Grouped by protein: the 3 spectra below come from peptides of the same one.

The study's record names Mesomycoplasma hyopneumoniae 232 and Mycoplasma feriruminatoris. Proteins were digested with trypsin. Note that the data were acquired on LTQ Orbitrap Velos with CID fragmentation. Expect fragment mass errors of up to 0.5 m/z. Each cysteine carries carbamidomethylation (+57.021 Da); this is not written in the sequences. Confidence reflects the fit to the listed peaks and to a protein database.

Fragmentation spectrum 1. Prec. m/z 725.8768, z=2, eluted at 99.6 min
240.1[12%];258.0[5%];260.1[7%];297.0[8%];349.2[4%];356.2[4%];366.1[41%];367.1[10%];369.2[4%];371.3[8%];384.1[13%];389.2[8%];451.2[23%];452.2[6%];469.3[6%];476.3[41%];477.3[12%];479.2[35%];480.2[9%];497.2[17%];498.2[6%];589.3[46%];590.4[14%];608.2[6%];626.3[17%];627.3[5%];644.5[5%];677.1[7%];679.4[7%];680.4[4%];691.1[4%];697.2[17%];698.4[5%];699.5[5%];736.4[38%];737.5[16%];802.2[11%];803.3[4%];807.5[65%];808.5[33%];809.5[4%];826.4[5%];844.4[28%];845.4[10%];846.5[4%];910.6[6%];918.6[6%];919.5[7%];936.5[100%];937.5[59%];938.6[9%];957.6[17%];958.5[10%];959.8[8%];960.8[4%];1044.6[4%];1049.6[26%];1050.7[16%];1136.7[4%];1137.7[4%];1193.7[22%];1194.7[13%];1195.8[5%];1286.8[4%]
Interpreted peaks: 260.1 y2 +IK; 389.2 y3 +E; 476.3 y4 +S; 589.3 y5 +L; 736.4 y6 +F; 807.5 y7 +A; 936.5 y8 +E; 1049.6 y9 +I; 1136.7 y10 +S; 1193.7 y11 +G; 258.0 b2 +EQ; 371.3 y3-H2O; 918.6 y8-H2O; 919.5 y8-NH3; 240.1 b2-H2O; 297.0 b3-H2O; 384.1 b4-H2O; 497.2 b5-H2O; 626.3 b6-H2O; 697.2 b7-H2O; 844.4 b8-H2O; 957.6 b9-H2O; 1044.6 b10-H2O; 1286.8 b12-H2O; 477.3 y4 M+1; 590.4 y5 M+1; 737.5 y6 M+1; 808.5 y7 M+1; 845.4 b8-H2O M+1; 937.5 y8 M+1; 1050.7 y9 M+1; 1194.7 y11 M+1
Assignment: EQGSIEAFLSEIK (99%)

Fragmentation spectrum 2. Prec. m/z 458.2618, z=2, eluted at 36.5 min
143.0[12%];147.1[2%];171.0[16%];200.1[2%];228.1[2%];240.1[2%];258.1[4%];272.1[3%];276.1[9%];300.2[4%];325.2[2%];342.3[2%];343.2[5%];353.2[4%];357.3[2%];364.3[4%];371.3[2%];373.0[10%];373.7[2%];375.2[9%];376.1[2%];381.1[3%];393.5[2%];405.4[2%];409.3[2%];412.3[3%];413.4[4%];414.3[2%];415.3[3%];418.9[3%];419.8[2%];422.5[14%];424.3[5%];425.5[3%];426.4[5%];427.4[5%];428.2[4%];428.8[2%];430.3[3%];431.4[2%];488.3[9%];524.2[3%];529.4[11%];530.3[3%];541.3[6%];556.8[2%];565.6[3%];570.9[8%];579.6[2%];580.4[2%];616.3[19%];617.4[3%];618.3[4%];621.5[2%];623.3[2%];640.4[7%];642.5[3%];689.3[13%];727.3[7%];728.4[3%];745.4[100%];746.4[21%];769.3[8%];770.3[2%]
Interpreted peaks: 147.1 y1 +K; 276.1 y2 +E; 375.2 y3 +V; 488.3 y4 +L; 616.3 y5 +Q; 745.4 y6 +E; 171.0 b2 +AV; 300.2 b3 +E; 541.3 b5 +QL; 640.4 b6 +V; 769.3 b7 +E; 258.1 y2-H2O; 727.3 y6-H2O; 524.2 b5-NH3; 623.3 b6-NH3; 143.0 a2; 272.1 a3; 376.1 y3 M+1; 617.4 y5 M+1; 746.4 y6 M+1; 770.3 b7 M+1
Assignment: AVEQLVEK (99%)

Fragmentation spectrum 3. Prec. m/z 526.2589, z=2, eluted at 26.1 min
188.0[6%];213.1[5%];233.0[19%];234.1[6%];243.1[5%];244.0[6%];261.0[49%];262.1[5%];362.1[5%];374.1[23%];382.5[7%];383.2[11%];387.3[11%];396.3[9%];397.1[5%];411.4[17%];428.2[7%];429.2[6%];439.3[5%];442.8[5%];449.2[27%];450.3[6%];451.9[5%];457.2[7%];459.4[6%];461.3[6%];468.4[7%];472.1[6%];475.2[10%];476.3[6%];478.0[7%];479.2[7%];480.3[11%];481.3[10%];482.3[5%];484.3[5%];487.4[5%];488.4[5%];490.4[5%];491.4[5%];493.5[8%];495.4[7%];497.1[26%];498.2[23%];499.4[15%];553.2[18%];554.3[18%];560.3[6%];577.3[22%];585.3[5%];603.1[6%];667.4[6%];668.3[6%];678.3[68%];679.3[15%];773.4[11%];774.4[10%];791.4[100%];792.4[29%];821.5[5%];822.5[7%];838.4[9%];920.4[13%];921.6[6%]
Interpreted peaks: 234.1 y2 +SK; 362.1 y3 +Q; 449.2 y4 +S; 577.3 y5 +Q; 678.3 y6 +T; 791.4 y7 +L; 396.3 y7++; 920.4 y8 +E; 261.0 b2 +ME; 374.1 b3 +L; 475.2 b4 +T; 560.3 y5-NH3; 773.4 y7-H2O; 387.3 y7-H2O++; 243.1 b2-H2O; 457.2 b4-H2O; 585.3 b5-H2O; 233.0 a2; 450.3 y4 M+1; 679.3 y6 M+1; 792.4 y7 M+1; 921.6 y8 M+1
Assignment: MELTQSQSK (99%)

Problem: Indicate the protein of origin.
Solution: Helicase/UvrB N-terminal domain-containing protein (mhp331, Q600X2, Mesomycoplasma hyopneumoniae).

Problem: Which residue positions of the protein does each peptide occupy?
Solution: MELTQSQSK (1-9), AVEQLVEK (10-17), EQGSIEAFLSEIK (159-171).

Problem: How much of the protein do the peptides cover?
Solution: 30 of 803 amino acid residues (4%).